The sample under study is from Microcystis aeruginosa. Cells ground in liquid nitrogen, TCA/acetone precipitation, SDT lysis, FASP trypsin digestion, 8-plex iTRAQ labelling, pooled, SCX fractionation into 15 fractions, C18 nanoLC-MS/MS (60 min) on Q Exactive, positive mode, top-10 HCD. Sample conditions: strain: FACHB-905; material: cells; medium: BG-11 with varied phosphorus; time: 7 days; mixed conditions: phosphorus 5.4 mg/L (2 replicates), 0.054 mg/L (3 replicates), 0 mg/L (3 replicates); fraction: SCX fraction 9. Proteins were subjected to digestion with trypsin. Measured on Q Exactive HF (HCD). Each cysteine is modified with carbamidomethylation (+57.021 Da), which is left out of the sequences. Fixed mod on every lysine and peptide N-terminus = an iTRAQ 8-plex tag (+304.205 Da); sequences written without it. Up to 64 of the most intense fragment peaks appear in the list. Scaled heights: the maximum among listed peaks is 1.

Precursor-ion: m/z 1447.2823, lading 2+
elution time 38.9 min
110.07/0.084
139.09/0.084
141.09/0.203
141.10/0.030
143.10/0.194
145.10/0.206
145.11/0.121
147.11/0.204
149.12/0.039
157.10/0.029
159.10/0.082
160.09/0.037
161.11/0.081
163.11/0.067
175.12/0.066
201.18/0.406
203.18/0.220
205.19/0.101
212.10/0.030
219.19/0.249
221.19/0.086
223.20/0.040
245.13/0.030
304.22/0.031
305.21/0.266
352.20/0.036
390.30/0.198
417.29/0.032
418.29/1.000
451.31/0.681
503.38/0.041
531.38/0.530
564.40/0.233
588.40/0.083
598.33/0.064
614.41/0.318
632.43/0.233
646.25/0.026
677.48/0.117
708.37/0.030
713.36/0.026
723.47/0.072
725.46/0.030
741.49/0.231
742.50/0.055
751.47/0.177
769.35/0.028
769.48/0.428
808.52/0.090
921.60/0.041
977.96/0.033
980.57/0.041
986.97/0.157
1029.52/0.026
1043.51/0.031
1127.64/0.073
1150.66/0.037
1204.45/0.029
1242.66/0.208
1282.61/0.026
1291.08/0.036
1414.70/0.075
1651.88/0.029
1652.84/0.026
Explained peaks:
y1 +K	451.31
y2 +I	564.40
y3 +L	677.48
y4 +M	808.52
y5 +I	921.60
y7 +ND	1150.66
y12	1651.88
b1 +I	418.29
b2 +I	531.38
b3 +T	632.43
b4 +H	769.48
b6 +PN	980.57
b7 +F	1127.64
b8 +N[Deamidated]	1242.66
b10 +GN[Deamidated]	1414.70
b15^2	986.97
b16^2 +I	1043.51
b3-H2O	614.41
b4-H2O	751.47
b15-H2O^2	977.96
a1	390.30
a2	503.38
a4	741.49
PN internal	212.10
IM internal	245.13
ITH internal	352.20
immonium H	110.07
cleaved tag	305.21
Putative peptide: IITHPNFN[Deamidated]GN[Deamidated]TLDNDIMLIK
Assignment confidence: 98%
Elemental formula: C115[13C]14H209N31[15N]2O39S | Monoisotopic mass: 2892.5517 Da | Precursor mass error: -0.6 ppm | Matched intensity: 63% | Bonds covered: 14 of 19 | Protein match: Trypsin (P00761) | Protein positions: 78-97 | Observed mass: 2892.550 Da